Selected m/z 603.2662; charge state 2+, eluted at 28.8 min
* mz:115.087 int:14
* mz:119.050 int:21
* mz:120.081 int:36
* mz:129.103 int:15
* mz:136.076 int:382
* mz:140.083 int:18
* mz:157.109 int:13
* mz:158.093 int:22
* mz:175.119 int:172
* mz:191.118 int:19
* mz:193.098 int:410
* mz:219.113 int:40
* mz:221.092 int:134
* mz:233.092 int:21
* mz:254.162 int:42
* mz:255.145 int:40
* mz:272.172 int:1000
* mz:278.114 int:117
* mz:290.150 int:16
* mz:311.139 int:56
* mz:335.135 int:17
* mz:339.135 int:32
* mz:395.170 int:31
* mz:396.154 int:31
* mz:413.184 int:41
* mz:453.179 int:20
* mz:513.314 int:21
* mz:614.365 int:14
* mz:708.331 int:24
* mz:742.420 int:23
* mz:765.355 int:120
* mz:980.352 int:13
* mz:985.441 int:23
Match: GYGYGGYTDPR (prob. 0.99)
Mods: none
Chemical formula: C54H72N14O18
Mass error: +2.4 ppm
Matched intensity: 84%
Bonds covered: 6 of 10
Source protein: Occludin (OCLN, Q16625)
Residues: 125-135
Protein's organism: Homo sapiens
Stretches of unproven order: G1-Y2, G6-D9
Explained peaks: 175.119 y1; 272.172 y2; 708.331 y6; 765.355 y7; 985.441 y9; 221.092 b2; 278.114 b3; 157.109 y1-18; 158.093 y1-17; 254.162 y2-18; 255.145 y2-17; 193.098 a2; 335.135 GYGG internal; 136.076 imm Y

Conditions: The sample is from Homo sapiens. Fragmentation was done with HCD.